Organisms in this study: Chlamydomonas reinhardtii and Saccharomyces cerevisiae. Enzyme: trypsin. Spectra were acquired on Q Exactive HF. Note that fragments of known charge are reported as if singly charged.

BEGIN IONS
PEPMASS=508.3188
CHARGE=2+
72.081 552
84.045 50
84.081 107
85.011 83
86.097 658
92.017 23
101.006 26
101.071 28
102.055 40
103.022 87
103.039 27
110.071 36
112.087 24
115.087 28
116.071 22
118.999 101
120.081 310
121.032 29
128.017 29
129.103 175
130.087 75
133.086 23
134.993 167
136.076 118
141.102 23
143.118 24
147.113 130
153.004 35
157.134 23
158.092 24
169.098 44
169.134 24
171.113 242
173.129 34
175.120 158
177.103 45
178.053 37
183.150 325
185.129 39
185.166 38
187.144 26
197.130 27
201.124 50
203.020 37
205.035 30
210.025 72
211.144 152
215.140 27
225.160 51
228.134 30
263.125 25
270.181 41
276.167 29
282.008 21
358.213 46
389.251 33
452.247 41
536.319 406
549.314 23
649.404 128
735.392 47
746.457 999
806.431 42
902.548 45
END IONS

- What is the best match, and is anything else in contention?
  #1 IGVPIFLTR: 99%

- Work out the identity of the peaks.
  72.08: imm(V), 86.10: imm(L/I), 112.09: imm(R-NH3), 120.08: imm(F), 143.12: a2+, 158.09: y1-NH3+, 169.13: internal VP-CO, 171.11: b2+, 175.12: y1+, 183.15: internal PI-CO, 187.14: internal LT-CO, 197.13: internal VP, 211.14: internal PI, 215.14: internal LT, 270.18: b3+, 276.17: y2+, 358.21: internal PIF, 389.25: y3+, 536.32: y4+, 649.40: y5+, 746.46: y6+, 902.55: y8+

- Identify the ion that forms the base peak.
  At m/z 746.457 the ion is y6+, which denotes the last 6 residues (PIFLTR), charge 1+.

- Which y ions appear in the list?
  y1, y2, y3, y4, y5, y6 and y8.

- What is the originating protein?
  Asparagine--tRNA ligase, cytoplasmic (DED81, P38707, Saccharomyces cerevisiae), residues 437 to 445.